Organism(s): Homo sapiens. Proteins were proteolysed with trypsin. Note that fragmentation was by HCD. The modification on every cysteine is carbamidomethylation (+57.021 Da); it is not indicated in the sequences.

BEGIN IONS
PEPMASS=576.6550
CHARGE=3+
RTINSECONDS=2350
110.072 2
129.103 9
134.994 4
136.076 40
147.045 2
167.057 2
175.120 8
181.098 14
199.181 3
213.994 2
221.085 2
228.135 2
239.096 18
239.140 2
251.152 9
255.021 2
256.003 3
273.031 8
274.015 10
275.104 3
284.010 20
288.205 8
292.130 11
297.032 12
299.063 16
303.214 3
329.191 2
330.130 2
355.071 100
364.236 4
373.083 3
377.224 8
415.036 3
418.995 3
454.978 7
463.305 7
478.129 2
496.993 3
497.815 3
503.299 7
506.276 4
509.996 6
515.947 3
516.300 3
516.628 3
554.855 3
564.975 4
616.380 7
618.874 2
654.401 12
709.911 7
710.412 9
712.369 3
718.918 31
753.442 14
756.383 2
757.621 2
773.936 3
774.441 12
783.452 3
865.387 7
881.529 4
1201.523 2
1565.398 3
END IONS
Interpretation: YQEAELLKHLAEKR (0.99)
PTMs: none | Calculated monoisotopic mass: 1726.9366 Da | Protein: Stathmin-4 (STMN4, Q9H169) | Neutral mass: 1726.943 Da
Fragment ions: 136.076 [imm(Y)] | 718.918 [y12++] | 753.442 [y6+] | 654.401 [y11++] | 774.441 [y13-NH3++] | 292.130 [b2+] | 710.412 [y12-NH3++] | 175.120 [y1+] | 377.224 [y6++] | 709.911 [y12-H2O++] | 503.299 [y4+] | 616.380 [y5+] | 881.529 [y7+] | 303.214 [y2+] | 275.104 [b2-NH3+] | 497.815 [y8++] | 773.936 [y13-H2O++] | 618.874 [y10++] | 110.072 [imm(H)] | 330.130 [internal EAE]